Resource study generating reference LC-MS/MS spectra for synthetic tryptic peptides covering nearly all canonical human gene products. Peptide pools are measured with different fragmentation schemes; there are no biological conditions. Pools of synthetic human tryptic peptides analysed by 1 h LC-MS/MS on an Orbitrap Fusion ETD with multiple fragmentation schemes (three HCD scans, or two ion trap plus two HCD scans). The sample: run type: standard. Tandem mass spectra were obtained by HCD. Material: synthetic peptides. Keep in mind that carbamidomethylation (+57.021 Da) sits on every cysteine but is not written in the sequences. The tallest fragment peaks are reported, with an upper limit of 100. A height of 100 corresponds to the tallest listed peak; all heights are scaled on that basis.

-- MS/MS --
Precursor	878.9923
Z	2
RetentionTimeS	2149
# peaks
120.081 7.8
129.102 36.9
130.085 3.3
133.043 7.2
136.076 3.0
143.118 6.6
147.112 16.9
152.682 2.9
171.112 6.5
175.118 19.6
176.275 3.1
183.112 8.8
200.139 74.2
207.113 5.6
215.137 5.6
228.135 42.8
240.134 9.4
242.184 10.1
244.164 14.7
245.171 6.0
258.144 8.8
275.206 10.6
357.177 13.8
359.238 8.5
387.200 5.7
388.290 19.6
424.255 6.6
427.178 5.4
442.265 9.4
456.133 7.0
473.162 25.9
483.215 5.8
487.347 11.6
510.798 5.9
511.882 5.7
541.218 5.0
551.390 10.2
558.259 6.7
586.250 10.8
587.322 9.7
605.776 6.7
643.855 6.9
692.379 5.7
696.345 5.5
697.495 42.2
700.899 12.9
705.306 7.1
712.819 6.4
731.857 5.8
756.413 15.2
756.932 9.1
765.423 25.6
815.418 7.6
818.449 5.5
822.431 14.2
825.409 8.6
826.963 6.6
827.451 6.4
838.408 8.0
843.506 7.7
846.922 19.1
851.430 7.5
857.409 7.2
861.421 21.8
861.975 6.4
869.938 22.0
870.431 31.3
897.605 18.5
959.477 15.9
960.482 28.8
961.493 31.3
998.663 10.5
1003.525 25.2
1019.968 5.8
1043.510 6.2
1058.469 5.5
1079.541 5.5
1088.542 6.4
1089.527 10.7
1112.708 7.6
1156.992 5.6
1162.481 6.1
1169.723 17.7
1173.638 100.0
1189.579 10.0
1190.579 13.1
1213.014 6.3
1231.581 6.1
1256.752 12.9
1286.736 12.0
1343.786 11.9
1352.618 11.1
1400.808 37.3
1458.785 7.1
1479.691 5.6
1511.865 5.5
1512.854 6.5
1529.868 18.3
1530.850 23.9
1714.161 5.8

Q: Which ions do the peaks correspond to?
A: y1 at 147.112; y2 at 275.206; y3 at 388.290; y6 at 697.495; y8 at 897.605; y9 at 998.663; y10 at 1112.708; y11 at 1169.723; y12 at 1256.752; y13 at 1343.786; y14 at 1400.808; y14 2+ at 700.899; y15 at 1529.868; y15 2+ at 765.423; b2 at 228.135; b3 at 357.177; y1-H2O at 129.102; y1-NH3 at 130.085; y15-H2O 2+ at 756.413; b5-H2O at 483.215; a2 at 200.139; int(PLVLK) at 551.390

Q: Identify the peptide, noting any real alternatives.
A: NIEGSSGNTSLPLVLKK
Estimated confidence: confident, 99%

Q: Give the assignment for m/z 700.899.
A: m/z 700.899: y14 2+, the last 14 residues (GSSGNTSLPLVLKK), charge 2+.

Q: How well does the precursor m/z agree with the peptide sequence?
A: Using the theoretical m/z of 878.9938, one obtains an error of -1.7 ppm.

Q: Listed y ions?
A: y1, y2, y3, y6, y8, y9, y10, y11, y12, y13, y14 and y15.

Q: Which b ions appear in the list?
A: b2 and b3.